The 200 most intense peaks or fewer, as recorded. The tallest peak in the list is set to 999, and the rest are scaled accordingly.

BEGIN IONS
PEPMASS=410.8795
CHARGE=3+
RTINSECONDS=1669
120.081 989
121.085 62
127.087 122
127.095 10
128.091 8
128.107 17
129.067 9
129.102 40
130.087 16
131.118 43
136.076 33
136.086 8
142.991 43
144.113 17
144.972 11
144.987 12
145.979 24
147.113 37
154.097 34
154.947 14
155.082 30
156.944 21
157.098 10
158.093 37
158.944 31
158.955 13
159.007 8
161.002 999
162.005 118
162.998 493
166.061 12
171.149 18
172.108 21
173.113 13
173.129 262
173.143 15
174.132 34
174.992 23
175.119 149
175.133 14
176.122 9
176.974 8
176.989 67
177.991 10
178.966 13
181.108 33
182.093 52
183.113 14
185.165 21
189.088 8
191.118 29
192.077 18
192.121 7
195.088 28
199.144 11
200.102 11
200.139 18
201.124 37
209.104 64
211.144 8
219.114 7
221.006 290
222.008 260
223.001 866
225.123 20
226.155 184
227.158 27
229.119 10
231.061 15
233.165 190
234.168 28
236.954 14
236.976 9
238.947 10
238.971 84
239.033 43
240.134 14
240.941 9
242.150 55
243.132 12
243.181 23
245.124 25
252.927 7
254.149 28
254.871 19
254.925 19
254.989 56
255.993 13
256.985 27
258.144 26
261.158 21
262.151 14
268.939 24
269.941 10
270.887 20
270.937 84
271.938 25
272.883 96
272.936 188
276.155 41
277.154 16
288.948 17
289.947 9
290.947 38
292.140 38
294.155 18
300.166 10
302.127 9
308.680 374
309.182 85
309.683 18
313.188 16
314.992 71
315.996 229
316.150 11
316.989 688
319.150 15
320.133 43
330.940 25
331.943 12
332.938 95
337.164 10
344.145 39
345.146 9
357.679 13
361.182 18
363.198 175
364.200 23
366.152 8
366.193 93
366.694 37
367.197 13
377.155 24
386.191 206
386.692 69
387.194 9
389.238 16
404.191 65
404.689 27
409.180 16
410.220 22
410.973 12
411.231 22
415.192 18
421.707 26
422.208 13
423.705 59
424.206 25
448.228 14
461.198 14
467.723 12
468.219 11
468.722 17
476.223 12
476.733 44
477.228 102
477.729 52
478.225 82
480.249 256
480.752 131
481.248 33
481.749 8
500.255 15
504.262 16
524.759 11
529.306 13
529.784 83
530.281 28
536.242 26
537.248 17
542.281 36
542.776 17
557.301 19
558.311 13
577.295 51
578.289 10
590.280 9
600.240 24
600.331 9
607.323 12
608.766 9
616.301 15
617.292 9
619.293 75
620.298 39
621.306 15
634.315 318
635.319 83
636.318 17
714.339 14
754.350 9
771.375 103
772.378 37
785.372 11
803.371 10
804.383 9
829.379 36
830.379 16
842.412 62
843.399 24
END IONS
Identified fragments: imm. F at 120.081 | imm. F iso1 at 121.085 | y1-NH3 at 158.093 | y1 at 175.119 | y1 iso1 at 176.122 | a2 at 233.165 | a2 iso1 at 234.168 | y2-NH3 at 245.124 | b2 at 261.158 | y2 at 262.151 | internal HGV at 294.155 | internal LQA at 313.188 | internal VDT at 316.150 | internal QAH at 337.164 | y3 at 363.198 | y3 iso1 at 364.200 | y7^2+ at 386.191 | y7^2+ iso1 at 386.692 | y7^2+ iso2 at 387.194 | internal HGVD at 409.180 | y8^2+ at 421.707 | y8^2+ iso1 at 422.208 | y4-NH3 at 461.198 | b9-NH3^2+ at 476.733 | y9-NH3^2+ at 477.228 | y9-NH3^2+ iso1 at 477.729 | y4 at 478.225 | y10^2+ at 542.281 | y5 at 577.295 | y6-H2O at 616.301 | y6-NH3 at 617.292 | y6 at 634.315 | y6 iso1 at 635.319 | y6 iso2 at 636.318 | y7-NH3 at 754.350 | y7 at 771.375 | y7 iso1 at 772.378 | y8 at 842.412
Peptide call: FLQAHGVDTSR
Est. probability: 99%
Other possibilities: none
Modifications: none | Calculated mass: 1229.6153 Da | Mass error: +1.1 ppm | Backbone bonds with an ion: 10 of 10 | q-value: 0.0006 | Source protein: ubiquitinyl hydrolase 1 (PTSG_09392, F2UMH7) | Observed mass: 1229.617 Da

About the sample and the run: Digest: trypsin.